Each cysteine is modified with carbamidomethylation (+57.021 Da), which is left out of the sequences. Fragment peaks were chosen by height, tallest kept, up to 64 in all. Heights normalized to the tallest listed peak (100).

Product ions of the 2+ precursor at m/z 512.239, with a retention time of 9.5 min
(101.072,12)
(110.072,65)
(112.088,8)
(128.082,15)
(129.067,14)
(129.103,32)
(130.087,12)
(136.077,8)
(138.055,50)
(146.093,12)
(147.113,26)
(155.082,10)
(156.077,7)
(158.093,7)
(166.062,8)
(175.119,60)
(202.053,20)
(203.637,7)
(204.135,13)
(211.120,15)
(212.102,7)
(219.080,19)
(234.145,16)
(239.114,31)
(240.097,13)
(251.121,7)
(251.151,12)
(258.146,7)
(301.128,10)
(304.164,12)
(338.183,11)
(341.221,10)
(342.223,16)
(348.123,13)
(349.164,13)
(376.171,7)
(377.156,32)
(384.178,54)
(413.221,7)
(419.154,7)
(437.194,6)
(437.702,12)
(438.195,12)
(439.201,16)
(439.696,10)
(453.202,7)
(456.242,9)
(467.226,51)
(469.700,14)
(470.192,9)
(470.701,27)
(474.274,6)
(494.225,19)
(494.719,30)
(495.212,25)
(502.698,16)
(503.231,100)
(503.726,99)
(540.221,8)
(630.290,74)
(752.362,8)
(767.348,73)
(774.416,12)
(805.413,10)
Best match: QQHYYER
Confidence in the match: high
Molecular formula: C45H62N14O14 | Neutral mass: 1022.463 Da
Ions assigned:
175.119 → y1 +R
304.164 → y2 +E
467.226 → y3 +Y
630.290 → y4 +Y
767.348 → y5 +H
384.178 → y5^2+
158.093 → y1-NH3
439.201 → y6-H2O^2+
439.696 → y6-NH3^2+
239.114 → b2-H2O
240.097 → b2-NH3
376.171 → b3-H2O
377.156 → b3-NH3
540.221 → b4-NH3
101.072 → a1
503.231 → p-H2O^2+
503.726 → p-NH3^2+
301.128 → internal HY
110.072 → Imm-H
112.088 → Imm-R-NH3
136.077 → Imm-Y

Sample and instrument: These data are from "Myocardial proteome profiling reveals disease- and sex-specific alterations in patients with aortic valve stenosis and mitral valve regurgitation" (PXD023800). Sample: Homo sapiens. Conditions of this sample: run type: pooled QC; method: Q Exactive HF-X, label-free data-dependent acquisition, unfractionated. Proteolysis: trypsin. The experiment used HCD for fragmentation.